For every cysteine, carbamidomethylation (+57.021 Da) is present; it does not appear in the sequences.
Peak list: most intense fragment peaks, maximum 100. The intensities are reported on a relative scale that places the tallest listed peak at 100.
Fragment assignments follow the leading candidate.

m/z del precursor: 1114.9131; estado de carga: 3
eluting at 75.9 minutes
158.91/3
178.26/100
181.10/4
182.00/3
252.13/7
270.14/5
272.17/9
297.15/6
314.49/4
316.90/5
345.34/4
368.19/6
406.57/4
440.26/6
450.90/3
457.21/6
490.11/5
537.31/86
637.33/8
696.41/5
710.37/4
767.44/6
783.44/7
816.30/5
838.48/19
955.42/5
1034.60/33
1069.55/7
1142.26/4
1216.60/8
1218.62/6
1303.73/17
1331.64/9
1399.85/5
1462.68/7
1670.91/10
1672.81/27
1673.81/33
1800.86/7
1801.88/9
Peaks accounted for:
  252.13 int(PTA-18)
  270.14 int(PTA)
  272.17 y2
  297.15 int(PAAG)
  368.19 int(PAAAG)
  440.26 y4
  457.21 int(PLMD)
  537.31 y5
  696.41 b8
  767.44 b9
  783.44 y7
  838.48 b10
  1034.60 b12
  1069.55 y10
  1216.60 y11
  1303.73 b15
  1331.64 y12
  1462.68 y13
  1670.91 b20
  1672.81 y15
  1673.81 y15 13C
  1800.86 y17
  1801.88 y17 13C
Potential peptides: {"KPAAAGLSAAPVPTAPAAGAPLMDFGNDFVPPAPR": "90%"}
PTMs: none
Elemental formula: C152H236N40O43S
Intensity explained: 66%
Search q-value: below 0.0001
Protein: Reticulon (RTN4, A0A096N0R3)
Protein positions: 58-92
Observed mass: 3341.717 Da
Residues whose order the peaks leave open: K1-S8, P11-V12, P13-A15, P16-A18, G19-A20, P21-L22, G26-D28, F29-V30, P32-A33, P34-R35

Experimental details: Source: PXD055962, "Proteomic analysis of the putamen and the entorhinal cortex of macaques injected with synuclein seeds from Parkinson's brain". The sample: organism: Papio (baboon). The peptides come from proteins digested with trypsin. Mass spectrometer Orbitrap Fusion Lumos, fragmentation HCD.